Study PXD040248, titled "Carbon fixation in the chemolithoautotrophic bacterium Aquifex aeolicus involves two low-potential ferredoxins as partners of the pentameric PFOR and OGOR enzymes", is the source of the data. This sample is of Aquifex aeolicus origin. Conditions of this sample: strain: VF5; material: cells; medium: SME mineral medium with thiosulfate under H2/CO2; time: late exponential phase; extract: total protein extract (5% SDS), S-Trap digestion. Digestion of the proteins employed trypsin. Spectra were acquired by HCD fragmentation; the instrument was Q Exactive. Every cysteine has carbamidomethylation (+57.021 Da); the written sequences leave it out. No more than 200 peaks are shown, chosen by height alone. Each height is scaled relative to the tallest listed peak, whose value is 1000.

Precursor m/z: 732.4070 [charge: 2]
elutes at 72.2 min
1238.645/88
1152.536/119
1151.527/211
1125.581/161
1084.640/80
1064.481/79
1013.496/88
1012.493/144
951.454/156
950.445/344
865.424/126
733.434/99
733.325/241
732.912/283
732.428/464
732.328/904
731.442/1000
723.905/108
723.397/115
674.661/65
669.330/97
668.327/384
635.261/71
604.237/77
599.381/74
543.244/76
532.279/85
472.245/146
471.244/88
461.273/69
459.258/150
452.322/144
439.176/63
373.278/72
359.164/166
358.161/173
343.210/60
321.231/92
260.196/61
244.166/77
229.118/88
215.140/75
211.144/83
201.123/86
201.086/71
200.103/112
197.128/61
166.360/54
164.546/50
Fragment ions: 461.273 y5, 865.424 y9, 1012.493 y10, 1125.581 y11, 1238.645 y12, 452.322 b4, 599.381 b5, 321.231 b3-H2O, 723.397 prec-H2O++, 1013.496 y10 isotope
Suggested sequence: KPILFSTTDGVGTK
Confidence: very likely
Modifications: none
Chemical formula: C66H110N16O21
Monoisotopic mass: 1462.8031 Da
Bonds covered: 5 of 13
Protein's organism: Aquifex aeolicus
Neutral mass: 1462.799 Da
Probable second peptide in the scan: AAGISNPEGIEYDK (2+), giving 200.103 b3, 950.445 y8, 1064.481 y9, 1151.527 y10